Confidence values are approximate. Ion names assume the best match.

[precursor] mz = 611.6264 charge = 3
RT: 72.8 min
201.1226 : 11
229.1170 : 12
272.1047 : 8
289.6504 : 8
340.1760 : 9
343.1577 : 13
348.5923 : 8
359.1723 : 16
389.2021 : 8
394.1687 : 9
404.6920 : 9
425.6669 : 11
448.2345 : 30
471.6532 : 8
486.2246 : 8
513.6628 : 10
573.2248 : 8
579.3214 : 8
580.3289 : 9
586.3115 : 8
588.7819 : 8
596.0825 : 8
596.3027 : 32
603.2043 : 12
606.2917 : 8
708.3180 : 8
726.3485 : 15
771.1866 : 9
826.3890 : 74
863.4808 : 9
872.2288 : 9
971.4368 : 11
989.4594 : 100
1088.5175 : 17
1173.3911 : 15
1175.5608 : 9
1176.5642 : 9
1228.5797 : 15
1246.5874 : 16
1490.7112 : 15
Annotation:
989.4594	y7
826.3890	y6
596.3027	y4
1088.5175	y8
1246.5874	y10
359.1723	int. NLM
1490.7112	y12
1228.5797	y10-H2O
343.1577	b3
229.1170	b2
971.4368	y7-H2O
201.1226	a2
1175.5608	y9
1176.5642	y9 iso1
404.6920	y6-H2O^2
486.2246	y7-H2O^2
708.3180	y5-NH3
Top candidate: DINLMASVYTEFHHR, probability 0.99
Mods: none
Precursor mass error: -5.5 ppm
Cleavages seen: 8 of 14
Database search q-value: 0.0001
Order not shown by the fragments: D1-I2, L4-M5, T10-E11, F12-R15

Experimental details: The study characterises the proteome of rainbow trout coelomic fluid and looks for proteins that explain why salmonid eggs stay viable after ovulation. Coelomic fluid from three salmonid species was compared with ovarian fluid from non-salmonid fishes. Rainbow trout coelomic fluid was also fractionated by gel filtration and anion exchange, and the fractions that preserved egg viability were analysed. The digesting enzyme was trypsin. Source instrument: timsTOF Pro.